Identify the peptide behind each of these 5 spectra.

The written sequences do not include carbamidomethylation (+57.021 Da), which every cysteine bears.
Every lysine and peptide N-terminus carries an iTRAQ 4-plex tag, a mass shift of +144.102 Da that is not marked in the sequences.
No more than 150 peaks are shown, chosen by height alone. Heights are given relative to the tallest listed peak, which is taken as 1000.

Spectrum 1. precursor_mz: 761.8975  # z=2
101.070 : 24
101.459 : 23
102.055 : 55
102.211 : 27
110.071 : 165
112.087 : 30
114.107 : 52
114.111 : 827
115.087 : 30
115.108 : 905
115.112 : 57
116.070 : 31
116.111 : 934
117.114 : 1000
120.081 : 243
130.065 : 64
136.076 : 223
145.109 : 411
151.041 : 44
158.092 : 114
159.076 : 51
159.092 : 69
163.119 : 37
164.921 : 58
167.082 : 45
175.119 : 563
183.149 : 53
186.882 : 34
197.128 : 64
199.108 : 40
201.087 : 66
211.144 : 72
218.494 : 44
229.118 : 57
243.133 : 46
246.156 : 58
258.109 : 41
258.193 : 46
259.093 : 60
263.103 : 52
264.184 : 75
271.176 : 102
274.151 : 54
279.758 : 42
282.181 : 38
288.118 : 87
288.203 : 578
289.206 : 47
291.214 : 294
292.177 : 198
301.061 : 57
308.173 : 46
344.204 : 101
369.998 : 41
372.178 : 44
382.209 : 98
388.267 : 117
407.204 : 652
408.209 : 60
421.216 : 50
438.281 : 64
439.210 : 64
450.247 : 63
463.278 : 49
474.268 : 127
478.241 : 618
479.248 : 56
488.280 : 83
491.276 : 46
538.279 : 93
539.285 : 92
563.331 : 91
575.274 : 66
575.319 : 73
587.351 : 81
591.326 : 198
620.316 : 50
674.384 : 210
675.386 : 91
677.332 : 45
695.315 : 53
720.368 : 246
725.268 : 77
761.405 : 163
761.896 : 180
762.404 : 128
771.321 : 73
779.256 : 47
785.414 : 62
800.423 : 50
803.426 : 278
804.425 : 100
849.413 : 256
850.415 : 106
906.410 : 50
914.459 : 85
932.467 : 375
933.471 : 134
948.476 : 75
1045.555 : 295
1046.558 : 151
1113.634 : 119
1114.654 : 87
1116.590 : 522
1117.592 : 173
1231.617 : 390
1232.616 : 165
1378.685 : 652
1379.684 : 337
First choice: FDALEEVSAELR
How sure: very high
Monoisotopic mass: 1521.7797 Da | Observed mass: 1521.780 Da
What each peak is:
102.055  imm. E
112.087  imm. R-NH3
114.107  tag reporter
114.111  tag reporter
115.108  tag reporter
115.112  tag reporter
116.111  tag reporter
117.114  tag reporter
120.081  imm. F
145.109  whole tag
158.092  y1-NH3+
159.076  internal-SA
175.119  y1+
201.087  internal-AE
229.118  internal-EV
243.133  internal-LE
259.093  internal-EE
264.184  a1+
271.176  y2-NH3+
288.118  internal-SAE
288.203  y2+
289.206  y2+ isotope
292.177  b1+
372.178  internal-LEE
407.204  b2+
408.209  b2+ isotope
450.247  a3+
478.241  b3+
479.248  b3+ isotope
488.280  y4+
563.331  a4+
575.319  y5+
591.326  b4+
674.384  y6+
675.386  y6+ isotope
720.368  b5+
761.896  parent++
762.404  parent++ isotope
785.414  y7-H2O+
803.426  y7+
804.425  y7+ isotope
849.413  b6+
850.415  b6+ isotope
914.459  y8-H2O+
932.467  y8+
933.471  y8+ isotope
948.476  b7+
1045.555  y9+
1046.558  y9+ isotope
1116.590  y10+
1117.592  y10+ isotope
1231.617  y11+
1232.616  y11+ isotope

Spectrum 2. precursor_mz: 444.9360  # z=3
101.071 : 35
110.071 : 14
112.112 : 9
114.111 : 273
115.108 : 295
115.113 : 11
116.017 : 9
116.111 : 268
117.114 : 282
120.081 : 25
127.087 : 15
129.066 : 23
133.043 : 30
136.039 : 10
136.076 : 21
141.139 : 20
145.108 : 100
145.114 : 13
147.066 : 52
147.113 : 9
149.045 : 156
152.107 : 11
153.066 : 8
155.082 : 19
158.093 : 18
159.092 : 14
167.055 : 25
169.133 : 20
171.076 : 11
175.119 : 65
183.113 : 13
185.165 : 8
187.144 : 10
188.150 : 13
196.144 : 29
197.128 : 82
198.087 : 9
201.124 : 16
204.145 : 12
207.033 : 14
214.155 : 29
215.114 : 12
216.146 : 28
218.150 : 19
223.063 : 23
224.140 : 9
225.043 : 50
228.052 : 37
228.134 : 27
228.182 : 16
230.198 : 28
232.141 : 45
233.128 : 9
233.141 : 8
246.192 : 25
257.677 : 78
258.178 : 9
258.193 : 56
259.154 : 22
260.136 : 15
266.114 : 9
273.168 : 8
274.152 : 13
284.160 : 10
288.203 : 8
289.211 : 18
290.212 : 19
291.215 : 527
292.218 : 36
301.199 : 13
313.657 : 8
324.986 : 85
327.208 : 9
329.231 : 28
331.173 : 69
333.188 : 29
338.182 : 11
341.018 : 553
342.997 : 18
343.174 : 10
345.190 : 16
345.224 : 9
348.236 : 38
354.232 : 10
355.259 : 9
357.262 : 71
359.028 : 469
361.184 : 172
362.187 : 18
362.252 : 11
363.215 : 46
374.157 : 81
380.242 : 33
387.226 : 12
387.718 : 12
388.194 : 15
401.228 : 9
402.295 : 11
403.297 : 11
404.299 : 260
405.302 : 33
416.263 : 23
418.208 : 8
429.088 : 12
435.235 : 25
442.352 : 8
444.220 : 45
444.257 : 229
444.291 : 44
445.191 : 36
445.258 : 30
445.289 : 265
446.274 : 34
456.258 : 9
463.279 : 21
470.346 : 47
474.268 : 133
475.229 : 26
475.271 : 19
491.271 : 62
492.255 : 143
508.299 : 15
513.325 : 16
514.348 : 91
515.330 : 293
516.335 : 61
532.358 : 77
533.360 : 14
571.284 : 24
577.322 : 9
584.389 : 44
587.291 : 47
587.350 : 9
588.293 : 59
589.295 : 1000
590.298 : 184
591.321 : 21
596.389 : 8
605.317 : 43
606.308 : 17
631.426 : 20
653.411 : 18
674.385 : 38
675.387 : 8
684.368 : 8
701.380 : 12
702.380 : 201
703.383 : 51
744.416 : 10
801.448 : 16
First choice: SEIDLVQIK
How sure: very high
Monoisotopic mass: 1331.7904 Da | Observed mass: 1331.786 Da
What each peak is:
101.071  imm. Q
114.111  tag reporter
115.108  tag reporter
115.113  tag reporter
116.111  tag reporter
117.114  tag reporter
145.108  whole tag
204.145  a1+
228.134  internal-VQ
232.141  b1+
291.215  y1+
292.218  y1+ isotope
333.188  a2+
343.174  b2-H2O+
361.184  b2+
362.187  b2+ isotope
404.299  y2+
405.302  y2+ isotope
456.258  b3-H2O+
474.268  b3+
475.271  b3+ isotope
514.348  y3-H2O+
515.330  y3-NH3+
516.335  y3-NH3+ isotope
532.358  y3+
533.360  y3+ isotope
571.284  b4-H2O+
589.295  b4+
590.298  b4+ isotope
631.426  y4+
674.385  a5+
675.387  a5+ isotope
684.368  b5-H2O+
702.380  b5+
703.383  b5+ isotope
801.448  b6+

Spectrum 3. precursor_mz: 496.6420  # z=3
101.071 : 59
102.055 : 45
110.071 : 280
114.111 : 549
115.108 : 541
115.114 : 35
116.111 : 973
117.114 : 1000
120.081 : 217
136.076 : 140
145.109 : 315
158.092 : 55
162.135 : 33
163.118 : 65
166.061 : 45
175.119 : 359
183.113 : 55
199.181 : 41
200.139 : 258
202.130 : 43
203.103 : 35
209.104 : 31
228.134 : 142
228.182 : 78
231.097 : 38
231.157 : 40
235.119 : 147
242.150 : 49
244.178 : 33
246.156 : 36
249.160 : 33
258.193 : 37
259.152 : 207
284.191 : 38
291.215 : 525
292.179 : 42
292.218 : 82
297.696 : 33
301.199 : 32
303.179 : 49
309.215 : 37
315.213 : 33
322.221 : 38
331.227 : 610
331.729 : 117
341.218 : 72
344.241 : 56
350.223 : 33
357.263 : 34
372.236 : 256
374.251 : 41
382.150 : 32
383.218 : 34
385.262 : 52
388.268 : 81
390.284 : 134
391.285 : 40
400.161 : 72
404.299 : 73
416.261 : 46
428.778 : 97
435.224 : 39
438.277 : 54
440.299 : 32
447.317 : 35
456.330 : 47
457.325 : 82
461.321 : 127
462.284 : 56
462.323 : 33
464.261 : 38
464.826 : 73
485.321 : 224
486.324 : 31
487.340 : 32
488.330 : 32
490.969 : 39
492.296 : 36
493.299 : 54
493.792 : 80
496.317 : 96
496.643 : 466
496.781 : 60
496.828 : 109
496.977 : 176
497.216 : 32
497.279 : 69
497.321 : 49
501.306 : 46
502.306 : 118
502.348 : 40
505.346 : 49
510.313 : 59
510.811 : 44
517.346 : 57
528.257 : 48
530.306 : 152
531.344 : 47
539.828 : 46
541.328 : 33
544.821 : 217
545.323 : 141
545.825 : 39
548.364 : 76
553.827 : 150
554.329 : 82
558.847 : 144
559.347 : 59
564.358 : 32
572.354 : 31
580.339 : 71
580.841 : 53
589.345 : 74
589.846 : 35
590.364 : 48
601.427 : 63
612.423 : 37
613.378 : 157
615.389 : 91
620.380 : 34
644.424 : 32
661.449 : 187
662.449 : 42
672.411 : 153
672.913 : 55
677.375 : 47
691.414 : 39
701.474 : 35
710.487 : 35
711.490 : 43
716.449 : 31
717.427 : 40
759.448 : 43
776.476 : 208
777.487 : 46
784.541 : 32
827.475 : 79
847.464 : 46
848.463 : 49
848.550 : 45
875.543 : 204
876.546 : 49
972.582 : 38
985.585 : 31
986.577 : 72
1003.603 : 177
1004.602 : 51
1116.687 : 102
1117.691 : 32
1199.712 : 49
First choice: NLLQVDLTKR
How sure: very high
Monoisotopic mass: 1486.9075 Da | Observed mass: 1486.904 Da
What each peak is:
101.071  imm. Q
114.111  tag reporter
115.108  tag reporter
115.114  tag reporter
116.111  tag reporter
117.114  tag reporter
145.109  whole tag
158.092  y1-NH3+
175.119  y1+
200.139  internal-QV-CO
228.134  internal-QV
231.157  a1+
242.150  internal-LQ
259.152  b1+
322.221  y4-H2O++
331.227  y4++
331.729  y4++ isotope
341.218  internal-LQV
344.241  a2+
372.236  b2+
374.251  internal-TK
438.277  y6++
447.317  y2+
457.325  a3+
485.321  b3+
486.324  b3+ isotope
487.340  internal-LTK
490.969  parent-NH3+++
493.299  y7-H2O++
493.792  y7-NH3++
496.643  parent+++
496.977  parent+++ isotope
502.306  y7++
548.364  y3+
558.847  y8++
559.347  y8++ isotope
613.378  b4+
615.389  y9++
644.424  y4-NH3+
661.449  y4+
662.449  y4+ isotope
759.448  y5-NH3+
776.476  y5+
827.475  b6+
875.543  y6+
876.546  y6+ isotope
985.585  y7-H2O+
986.577  y7-NH3+
1003.603  y7+
1004.602  y7+ isotope
1116.687  y8+
1117.691  y8+ isotope

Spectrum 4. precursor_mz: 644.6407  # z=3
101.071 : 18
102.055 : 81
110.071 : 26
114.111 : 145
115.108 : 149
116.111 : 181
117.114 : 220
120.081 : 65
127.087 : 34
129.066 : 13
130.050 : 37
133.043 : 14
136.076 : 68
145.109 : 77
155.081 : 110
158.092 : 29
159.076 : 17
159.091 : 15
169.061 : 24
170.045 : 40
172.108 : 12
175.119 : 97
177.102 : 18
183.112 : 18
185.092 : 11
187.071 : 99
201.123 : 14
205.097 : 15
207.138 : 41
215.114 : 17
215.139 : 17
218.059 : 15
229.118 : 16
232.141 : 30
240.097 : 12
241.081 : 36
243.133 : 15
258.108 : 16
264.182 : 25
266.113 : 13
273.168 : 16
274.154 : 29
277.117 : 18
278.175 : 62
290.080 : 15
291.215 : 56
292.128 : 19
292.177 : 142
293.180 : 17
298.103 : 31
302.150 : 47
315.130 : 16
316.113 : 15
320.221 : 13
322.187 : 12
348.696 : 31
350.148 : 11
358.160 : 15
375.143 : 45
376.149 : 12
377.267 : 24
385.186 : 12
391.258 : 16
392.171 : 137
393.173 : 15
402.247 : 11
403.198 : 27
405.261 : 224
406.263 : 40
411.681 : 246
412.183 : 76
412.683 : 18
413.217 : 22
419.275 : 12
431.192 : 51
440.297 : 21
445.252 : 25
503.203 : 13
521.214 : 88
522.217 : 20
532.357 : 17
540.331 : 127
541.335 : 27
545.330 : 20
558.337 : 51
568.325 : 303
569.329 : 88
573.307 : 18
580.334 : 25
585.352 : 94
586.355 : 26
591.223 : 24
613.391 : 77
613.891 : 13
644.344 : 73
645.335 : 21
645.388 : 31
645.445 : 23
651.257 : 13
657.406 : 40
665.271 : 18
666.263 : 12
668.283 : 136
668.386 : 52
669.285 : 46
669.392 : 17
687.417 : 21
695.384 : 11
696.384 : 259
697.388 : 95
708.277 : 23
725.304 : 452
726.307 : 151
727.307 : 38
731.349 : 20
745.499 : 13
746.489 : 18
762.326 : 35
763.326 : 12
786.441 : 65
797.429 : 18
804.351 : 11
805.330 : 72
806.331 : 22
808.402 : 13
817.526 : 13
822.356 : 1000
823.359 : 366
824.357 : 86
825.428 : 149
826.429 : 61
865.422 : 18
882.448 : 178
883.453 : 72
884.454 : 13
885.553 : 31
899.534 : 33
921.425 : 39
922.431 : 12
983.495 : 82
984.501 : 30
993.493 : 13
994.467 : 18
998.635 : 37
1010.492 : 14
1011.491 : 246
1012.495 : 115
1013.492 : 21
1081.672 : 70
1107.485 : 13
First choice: FLYQEGEVPGFECGR
How sure: very high
Monoisotopic mass: 1930.9005 Da | Observed mass: 1930.900 Da
What each peak is:
101.071  imm. Q
102.055  imm. E
114.111  tag reporter
115.108  tag reporter
116.111  tag reporter
117.114  tag reporter
120.081  imm. F
127.087  internal-PG-CO
133.043  imm. C(cam)
136.076  imm. Y
145.109  whole tag
155.081  internal-PG
158.092  y1-NH3+
159.076  internal-EG-CO
169.061  internal-EG-H2O
175.119  y1+
177.102  internal-GF-CO
187.071  internal-EG
201.123  internal-EV-CO
205.097  internal-GF
215.114  y2-NH3+
218.059  internal-CG
229.118  internal-EV
232.141  y2+
240.097  internal-QE-H2O
258.108  internal-QE
264.182  a1+
277.117  internal-FE
290.080  internal-EC
292.128  internal-YQ
292.177  b1+
293.180  b1+ isotope
298.103  internal-EGE-H2O
302.150  internal-PGF
315.130  internal-QEG
316.113  internal-EGE
375.143  y3-NH3+
376.149  y3-NH3+ isotope
377.267  a2+
392.171  y3+
393.173  y3+ isotope
405.261  b2+
406.263  b2+ isotope
411.681  y7++
412.183  y7++ isotope
412.683  y7++ 2nd isotope
431.192  internal-PGFE
503.203  y4-H2O+
521.214  y4+
522.217  y4+ isotope
540.331  a3+
541.335  a3+ isotope
568.325  b3+
569.329  b3+ isotope
591.223  internal-PGFEC
651.257  y5-NH3+
668.283  y5+
668.386  a4+
669.285  y5+ isotope
669.392  a4+ isotope
696.384  b4+
697.388  b4+ isotope
708.277  y6-NH3+
725.304  y6+
726.307  y6+ isotope
727.307  y6+ 2nd isotope
797.429  a5+
804.351  y7-H2O+
805.330  y7-NH3+
806.331  y7-NH3+ isotope
808.402  b5-NH3+
822.356  y7+
823.359  y7+ isotope
824.357  y7+ 2nd isotope
825.428  b5+
826.429  b5+ isotope
865.422  b6-NH3+
882.448  b6+
883.453  b6+ isotope
884.454  b6+ 2nd isotope
921.425  y8+
922.431  y8+ isotope
983.495  a7+
984.501  a7+ isotope
994.467  b7-NH3+
1011.491  b7+
1012.495  b7+ isotope
1013.492  b7+ 2nd isotope
1107.485  y10+

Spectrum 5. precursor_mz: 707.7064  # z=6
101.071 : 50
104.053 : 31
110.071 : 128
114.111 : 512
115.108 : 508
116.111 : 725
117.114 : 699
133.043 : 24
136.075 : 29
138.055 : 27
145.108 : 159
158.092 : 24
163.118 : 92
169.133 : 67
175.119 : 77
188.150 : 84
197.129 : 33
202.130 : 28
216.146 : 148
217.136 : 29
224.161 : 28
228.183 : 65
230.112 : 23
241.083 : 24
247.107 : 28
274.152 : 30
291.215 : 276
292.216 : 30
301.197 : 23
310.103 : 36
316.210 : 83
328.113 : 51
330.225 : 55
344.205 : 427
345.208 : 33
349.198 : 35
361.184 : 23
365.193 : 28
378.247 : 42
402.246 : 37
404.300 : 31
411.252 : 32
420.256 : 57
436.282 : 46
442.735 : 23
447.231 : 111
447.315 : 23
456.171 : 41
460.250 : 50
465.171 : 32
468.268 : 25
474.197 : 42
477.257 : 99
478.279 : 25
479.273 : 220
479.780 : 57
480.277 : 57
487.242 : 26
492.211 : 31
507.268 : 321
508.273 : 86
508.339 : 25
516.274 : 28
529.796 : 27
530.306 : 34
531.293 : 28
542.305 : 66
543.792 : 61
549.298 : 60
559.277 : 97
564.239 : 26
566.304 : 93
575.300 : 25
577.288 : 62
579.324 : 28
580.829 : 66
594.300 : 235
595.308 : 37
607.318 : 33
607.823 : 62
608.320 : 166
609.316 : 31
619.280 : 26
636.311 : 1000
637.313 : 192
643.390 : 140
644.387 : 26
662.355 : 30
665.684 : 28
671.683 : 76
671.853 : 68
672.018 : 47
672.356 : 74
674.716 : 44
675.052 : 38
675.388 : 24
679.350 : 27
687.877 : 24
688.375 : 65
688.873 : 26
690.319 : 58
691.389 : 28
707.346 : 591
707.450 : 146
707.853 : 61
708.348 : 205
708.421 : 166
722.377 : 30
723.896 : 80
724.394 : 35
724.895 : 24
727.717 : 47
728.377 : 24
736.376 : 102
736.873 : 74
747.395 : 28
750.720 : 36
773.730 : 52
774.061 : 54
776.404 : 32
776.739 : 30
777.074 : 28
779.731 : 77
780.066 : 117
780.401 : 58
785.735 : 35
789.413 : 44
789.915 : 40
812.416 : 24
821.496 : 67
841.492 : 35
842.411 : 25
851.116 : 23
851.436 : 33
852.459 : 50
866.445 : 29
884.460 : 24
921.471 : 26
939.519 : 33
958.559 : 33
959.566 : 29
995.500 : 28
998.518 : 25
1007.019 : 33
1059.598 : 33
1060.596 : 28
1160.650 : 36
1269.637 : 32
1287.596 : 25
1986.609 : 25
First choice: GFQPSRPTAQQEPDGKPASSPVIMASQTTHKEEK
How sure: very high
Monoisotopic mass: 4240.2034 Da | Observed mass: 4240.195 Da
What each peak is:
101.071  imm. Q
104.053  imm. M
110.071  imm. H
114.111  tag reporter
115.108  tag reporter
116.111  tag reporter
117.114  tag reporter
145.108  whole tag
202.130  b1+
291.215  y1+
292.216  y1+ isotope
349.198  b2+
402.246  y2-H2O+
411.252  y4++
420.256  y2+
477.257  b3+
530.306  y6++
531.293  y3-H2O+
542.305  internal-PDGK
543.792  b9++
549.298  y3+
580.829  y7++
607.823  b10++
671.683  b16+++
671.853  b11++
672.018  b16+++ isotope
672.356  b16+++ 2nd isotope
688.375  y9++
688.873  y9++ isotope
723.896  y10++
724.394  y10++ isotope
724.895  y10++ 2nd isotope
727.717  b18+++
736.376  b12++
736.873  b12++ isotope
785.735  b20+++
789.413  y11++
789.915  y11++ isotope
821.496  y4+
842.411  b14++
851.116  b22+++
958.559  y5+
959.566  y5+ isotope
998.518  b8-NH3+
1007.019  b16++
1059.598  y6+
1060.596  y6+ isotope
1160.650  y7+

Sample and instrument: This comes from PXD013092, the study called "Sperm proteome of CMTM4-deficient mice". Sample from Mus musculus. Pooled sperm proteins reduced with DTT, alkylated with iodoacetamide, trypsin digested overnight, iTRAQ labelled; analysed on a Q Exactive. Sample details: material: sperm; itraq mix: Cmtm4 knockout and wild type. Digestion enzyme: trypsin. Tandem mass spectra were obtained on Q Exactive.